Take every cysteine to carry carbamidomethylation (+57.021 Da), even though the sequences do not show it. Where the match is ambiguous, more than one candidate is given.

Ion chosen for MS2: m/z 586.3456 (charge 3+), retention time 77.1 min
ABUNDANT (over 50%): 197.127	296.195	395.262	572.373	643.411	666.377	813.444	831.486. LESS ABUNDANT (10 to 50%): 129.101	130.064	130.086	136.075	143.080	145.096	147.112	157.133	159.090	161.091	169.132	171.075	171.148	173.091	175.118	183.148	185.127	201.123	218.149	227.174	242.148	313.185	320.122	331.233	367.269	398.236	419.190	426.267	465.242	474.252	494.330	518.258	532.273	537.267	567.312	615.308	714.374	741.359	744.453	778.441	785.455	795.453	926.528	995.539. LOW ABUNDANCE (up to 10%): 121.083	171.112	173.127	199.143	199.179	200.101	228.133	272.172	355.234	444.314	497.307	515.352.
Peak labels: y1 at 147.112, y2 at 218.149, y3 at 331.233, y4 at 444.314, y5 at 515.352, y6 at 572.373, y7 at 643.411, y8 at 744.453, y9 at 831.486, b2 at 197.127, b3 at 296.195, b4 at 395.262, b5 at 494.330, b7 at 666.377, b8 at 813.444, b9 at 926.528, y1-H2O at 129.101, y1-NH3 at 130.086, y2-NH3 at 201.123, b10-H2O at 995.539, a2 at 169.132, a4 at 367.269, a8 at 785.455, internal TA-CO at 145.096, internal AL-CO at 157.133, internal VV-CO at 171.148, internal TA at 173.091, internal AL at 185.127, internal VV at 199.143, internal LL-CO at 199.179, internal AGA at 200.101, internal LL at 227.174, internal GAL at 242.148, internal AGAL at 313.185, internal DGF at 320.122, internal GALL at 355.234, internal VDGF at 419.190, internal PVVVDG at 567.312
Sequence: VPVVVDGFISTAGALLAK (98%)
PTMs: none | Molecular formula: C82H137N19O23 | Calculated monoisotopic mass: 1756.0135 Da | Precursor error: +0.9 ppm | Share of listed intensity explained: 74% | Bonds covered: 15 of 17 | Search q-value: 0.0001 | Measured neutral mass: 1756.015 Da

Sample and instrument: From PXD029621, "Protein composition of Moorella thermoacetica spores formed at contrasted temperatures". Sample organism: Moorella thermoacetica ATCC 39073. Conditions of this sample: strain: ATCC 39073; material: spores; treatment: sporulation at 55 °C; medium: meat liver agar; extract: total spore protein extract. Peptides were produced with trypsin as the protease. Spectra were recorded on Exactive Plus using HCD fragmentation.